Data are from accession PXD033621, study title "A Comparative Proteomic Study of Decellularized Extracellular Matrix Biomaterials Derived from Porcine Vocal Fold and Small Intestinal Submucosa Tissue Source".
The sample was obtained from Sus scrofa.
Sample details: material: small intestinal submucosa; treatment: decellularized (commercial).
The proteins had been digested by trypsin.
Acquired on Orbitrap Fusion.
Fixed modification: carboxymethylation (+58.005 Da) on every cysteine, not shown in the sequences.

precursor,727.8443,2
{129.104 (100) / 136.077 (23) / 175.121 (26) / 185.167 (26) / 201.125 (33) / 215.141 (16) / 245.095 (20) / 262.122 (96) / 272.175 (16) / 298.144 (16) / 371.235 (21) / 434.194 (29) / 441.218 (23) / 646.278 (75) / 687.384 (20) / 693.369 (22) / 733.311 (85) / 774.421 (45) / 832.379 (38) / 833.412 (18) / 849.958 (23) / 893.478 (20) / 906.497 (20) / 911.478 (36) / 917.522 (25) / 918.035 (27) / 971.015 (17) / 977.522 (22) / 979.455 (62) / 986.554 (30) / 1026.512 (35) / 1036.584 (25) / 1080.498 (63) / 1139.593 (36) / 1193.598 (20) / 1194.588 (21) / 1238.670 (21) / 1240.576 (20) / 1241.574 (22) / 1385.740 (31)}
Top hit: FNLTFVSPDGDDK
Assignment confidence: confident
Molecular formula: C65H95N15O23
Calculated monoisotopic mass: 1453.6725 Da
Mass error: +1.0 ppm
Explained intensity: 43%
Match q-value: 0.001
Order not fixed by the main ion series: F1-N2, P8-D9, G10-K13
Fragment assignments: 129.104 [y1-H2O], 245.095 [b2-NH3], 262.122 [b2], 434.194 [y4], 646.278 [y6], 733.311 [y7], 832.379 [y8], 979.455 [y9], 1080.498 [y10]
Probably mixed in: IKELDVVFVLDHSSSIQPR/3 at m/z 728.07, with 175.121 [y1], 272.175 [y2], 371.235 [b3], 687.384 [y6], 774.421 [y7], 911.478 [y8], 1026.512 [y9], 1139.593 [y10], 1238.670 [y11], 1385.740 [y12]